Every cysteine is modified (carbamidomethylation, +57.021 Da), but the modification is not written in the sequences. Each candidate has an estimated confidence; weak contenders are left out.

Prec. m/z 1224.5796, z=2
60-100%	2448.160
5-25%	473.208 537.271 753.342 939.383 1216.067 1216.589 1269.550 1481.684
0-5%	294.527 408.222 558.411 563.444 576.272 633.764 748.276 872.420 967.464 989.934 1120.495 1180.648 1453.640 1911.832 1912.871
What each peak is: y3 +NFK = 408.222 | y4 +E = 537.271 | y6 +TD = 753.342 | y8 +TL = 967.464 | b4 = 473.208 | b8 = 939.383 | b11 +KSD = 1269.550 | b13 +VI = 1481.684 | prec-NH3++ = 1216.067 | prec = 2448.160
Peptide: RSNDYTSDKSDVITLTDENFK
Confidence: 0.90
Competing matches: none in contention
Theoretical neutral mass: 2447.1452 Da
Mass error: -0.2 ppm
Species: Trichoplusia ni
Observed mass: 2447.145 Da

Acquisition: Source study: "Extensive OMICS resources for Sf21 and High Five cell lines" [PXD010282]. Organisms in this study: Spodoptera frugiperda and Trichoplusia ni. The enzyme used for digestion was trypsin. These are deconvoluted peaks, so an ion of higher charge, the precursor included, can appear at its 1+ m/z.